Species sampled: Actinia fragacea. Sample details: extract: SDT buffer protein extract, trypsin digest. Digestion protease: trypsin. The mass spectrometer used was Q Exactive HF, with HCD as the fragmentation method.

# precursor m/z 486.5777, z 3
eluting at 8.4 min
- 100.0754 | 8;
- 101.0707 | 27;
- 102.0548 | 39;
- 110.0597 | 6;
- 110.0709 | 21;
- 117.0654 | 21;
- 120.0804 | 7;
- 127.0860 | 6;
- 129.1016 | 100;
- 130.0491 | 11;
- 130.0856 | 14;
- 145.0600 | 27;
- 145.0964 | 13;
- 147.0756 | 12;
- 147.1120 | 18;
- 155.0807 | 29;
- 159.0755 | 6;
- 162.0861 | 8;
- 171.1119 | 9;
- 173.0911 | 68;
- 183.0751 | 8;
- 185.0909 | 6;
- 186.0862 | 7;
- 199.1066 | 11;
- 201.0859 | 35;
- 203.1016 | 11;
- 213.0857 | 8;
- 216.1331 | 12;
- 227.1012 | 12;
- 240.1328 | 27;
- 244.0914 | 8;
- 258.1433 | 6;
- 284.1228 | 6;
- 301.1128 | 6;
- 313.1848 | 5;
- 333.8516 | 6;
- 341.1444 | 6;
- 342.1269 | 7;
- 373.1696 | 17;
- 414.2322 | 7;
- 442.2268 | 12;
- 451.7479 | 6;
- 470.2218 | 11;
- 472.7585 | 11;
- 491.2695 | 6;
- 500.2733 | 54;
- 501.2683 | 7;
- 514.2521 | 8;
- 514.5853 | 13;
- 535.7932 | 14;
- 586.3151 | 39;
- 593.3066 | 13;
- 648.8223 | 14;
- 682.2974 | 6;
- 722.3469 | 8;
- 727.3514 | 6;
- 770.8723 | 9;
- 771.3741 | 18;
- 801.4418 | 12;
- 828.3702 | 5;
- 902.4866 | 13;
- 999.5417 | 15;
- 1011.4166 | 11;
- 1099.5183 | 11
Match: SGQDAPTSKPENVK (confident)
Mods: none
Elemental formula: C60H100N18O24
Calculated monoisotopic mass: 1456.7158 Da
Matched intensity: 48%
Bond coverage: 8 of 13
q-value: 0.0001
Measured neutral mass: 1456.711 Da
Specificity: one end was not made by the enzyme
Order taken from the database: S1-G2, S8-K9, P10-V13
Fragment annotation:
m/z 101.0707: immonium Q
m/z 102.0548: immonium E
m/z 117.0654: a2
m/z 129.1016: y1-H2O
m/z 130.0856: y1-NH3
m/z 145.0600: b2
m/z 147.1120: y1
m/z 284.1228: internal-DAP
m/z 301.1128: internal-GQD
m/z 313.1848: internal-SKP
m/z 341.1444: internal-PEN
m/z 414.2322: internal-PTSK
m/z 442.2268: internal-SKPE
m/z 451.7479: y8++
m/z 491.2695: y9-H2O++
m/z 500.2733: y9++
m/z 535.7932: y10++
m/z 586.3151: y5
m/z 593.3066: y11++
m/z 648.8223: y12-NH3++
m/z 801.4418: y7
m/z 902.4866: y8
m/z 999.5417: y9